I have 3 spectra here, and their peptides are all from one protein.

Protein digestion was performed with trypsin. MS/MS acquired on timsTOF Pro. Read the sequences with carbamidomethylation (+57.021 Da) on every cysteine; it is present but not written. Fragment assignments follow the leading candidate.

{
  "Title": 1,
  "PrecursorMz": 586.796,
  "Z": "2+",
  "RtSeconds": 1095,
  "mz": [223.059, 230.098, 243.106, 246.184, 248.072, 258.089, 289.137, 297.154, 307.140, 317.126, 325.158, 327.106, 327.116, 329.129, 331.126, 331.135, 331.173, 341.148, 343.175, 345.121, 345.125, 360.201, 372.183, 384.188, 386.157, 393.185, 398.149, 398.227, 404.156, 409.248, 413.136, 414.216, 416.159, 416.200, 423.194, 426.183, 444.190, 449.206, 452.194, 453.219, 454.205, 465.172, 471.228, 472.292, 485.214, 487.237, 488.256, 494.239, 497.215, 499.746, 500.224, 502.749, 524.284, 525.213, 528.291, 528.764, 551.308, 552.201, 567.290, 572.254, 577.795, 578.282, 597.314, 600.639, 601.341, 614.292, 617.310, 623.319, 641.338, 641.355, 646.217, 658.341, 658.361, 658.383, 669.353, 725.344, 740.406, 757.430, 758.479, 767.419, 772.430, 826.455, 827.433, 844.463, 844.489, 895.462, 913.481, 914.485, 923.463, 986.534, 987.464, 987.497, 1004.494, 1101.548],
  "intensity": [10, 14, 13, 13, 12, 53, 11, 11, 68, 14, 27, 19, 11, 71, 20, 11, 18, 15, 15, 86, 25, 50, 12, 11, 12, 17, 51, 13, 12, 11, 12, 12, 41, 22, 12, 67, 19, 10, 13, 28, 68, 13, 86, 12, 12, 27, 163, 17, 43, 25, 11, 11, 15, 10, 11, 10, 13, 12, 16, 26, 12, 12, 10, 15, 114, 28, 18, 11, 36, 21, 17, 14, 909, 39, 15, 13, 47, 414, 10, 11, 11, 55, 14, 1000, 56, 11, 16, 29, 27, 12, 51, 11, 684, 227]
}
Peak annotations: {"y3": 360.201, "y4": 488.256, "y5": 601.341, "y6": 658.361, "y7": 757.430, "y8": 844.463, "y9": 1004.494, "y9^2": 502.749, "y10": 1101.548, "b3": 329.129, "b4": 416.159, "b6": 572.254, "y3-NH3": 343.175, "y4-NH3": 471.228, "y6-NH3": 641.338, "y7-NH3": 740.406, "y8-H2O": 826.455, "y8-NH3": 827.433, "y8-NH3^2": 414.216, "y9-NH3": 987.464, "y9-NH3^2": 494.239, "b4-H2O": 398.149, "b5-H2O": 497.215, "parent-H2O^2": 577.795, "parent-NH3^2": 578.282, "int PC-CO": 230.098, "int QN": 243.106, "int PC": 258.089, "int PCS": 345.121, "int PCSV": 444.190, "int PCSVGI": 614.292}
Match: APCSVGIQNAR
Confidence: 0.99

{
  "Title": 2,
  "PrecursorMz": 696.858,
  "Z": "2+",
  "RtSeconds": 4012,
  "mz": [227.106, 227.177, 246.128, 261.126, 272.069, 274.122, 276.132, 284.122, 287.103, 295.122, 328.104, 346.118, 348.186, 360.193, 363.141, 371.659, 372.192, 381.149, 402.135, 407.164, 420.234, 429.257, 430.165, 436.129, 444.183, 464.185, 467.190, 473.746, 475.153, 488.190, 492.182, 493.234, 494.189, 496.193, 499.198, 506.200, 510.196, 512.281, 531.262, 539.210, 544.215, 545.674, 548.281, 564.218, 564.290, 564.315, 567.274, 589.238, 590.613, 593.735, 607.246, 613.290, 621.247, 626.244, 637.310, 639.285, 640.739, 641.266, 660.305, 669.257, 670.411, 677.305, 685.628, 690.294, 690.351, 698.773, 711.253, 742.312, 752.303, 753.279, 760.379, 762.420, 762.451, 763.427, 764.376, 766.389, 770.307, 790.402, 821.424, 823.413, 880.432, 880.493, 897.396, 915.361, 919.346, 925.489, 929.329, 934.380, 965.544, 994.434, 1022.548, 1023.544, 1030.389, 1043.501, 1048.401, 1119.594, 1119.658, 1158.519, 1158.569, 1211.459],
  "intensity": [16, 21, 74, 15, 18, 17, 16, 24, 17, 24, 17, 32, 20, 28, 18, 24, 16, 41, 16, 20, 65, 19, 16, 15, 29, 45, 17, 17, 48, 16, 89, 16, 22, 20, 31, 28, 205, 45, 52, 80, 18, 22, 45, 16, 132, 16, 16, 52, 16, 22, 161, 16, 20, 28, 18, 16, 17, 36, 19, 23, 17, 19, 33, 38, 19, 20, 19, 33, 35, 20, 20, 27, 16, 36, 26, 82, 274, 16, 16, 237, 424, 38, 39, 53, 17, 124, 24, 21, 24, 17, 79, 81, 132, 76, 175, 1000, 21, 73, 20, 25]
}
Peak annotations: {"y3": 360.193, "y5": 564.290, "y7": 762.420, "y8": 925.489, "y9": 1022.548, "y10": 1119.594, "b2": 274.122, "b5-H2O": 613.290, "a2": 246.128, "y9 M+1": 1023.544}
Match: CLPPYVVFGNAR
Confidence: 0.99

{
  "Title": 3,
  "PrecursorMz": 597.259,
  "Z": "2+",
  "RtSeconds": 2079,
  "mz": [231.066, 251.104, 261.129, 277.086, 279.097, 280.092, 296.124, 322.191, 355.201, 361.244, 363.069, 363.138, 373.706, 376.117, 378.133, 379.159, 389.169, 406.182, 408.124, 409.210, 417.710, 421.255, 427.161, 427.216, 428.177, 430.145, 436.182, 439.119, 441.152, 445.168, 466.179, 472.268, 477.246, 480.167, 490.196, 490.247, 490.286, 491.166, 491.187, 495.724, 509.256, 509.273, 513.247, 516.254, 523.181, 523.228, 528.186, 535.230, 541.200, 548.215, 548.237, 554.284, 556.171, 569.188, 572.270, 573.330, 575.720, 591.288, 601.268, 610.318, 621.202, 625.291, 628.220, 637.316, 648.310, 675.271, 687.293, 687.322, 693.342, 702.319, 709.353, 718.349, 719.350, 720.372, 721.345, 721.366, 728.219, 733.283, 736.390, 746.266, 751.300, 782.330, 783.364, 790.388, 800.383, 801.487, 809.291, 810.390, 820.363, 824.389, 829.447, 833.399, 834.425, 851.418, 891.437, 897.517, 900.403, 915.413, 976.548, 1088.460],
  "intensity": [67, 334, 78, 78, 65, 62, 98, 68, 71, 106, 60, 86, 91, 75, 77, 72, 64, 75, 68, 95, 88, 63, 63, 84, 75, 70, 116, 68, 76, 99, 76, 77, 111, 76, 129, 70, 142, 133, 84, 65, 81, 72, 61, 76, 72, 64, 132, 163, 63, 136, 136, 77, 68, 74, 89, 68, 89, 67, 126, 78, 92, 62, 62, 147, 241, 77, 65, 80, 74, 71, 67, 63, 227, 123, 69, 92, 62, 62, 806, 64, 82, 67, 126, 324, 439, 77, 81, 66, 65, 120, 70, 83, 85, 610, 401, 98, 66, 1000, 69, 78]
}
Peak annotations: {"y3": 361.244, "y4": 490.286, "y5": 637.316, "y6": 800.383, "y7": 915.413, "b2": 279.097, "y6-CH4SO": 736.390, "y6-NH3": 783.364, "y7-CH4SO": 851.418, "b3-H2O": 376.117, "a2": 251.104, "int M[Oxidation]ET": 378.133}
Match: DYDYM[Oxidation]ETIK
Confidence: 0.98
Looks chimeric with: DDATAAIECAR/2 at m/z 596.77, with y4 535.230, y5 648.310, y6 719.350, y7 790.388, y8 891.437

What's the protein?
Beta-2-glycoprotein 1 (LOC116043044, A0A8D0CXC1, Sander lucioperca).

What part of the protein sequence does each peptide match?
CLPPYVVFGNAR (180-191), DYDYMETIK (229-237), APCSVGIQNAR (268-278).

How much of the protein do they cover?
That is 32 of 354 residues, so 9%.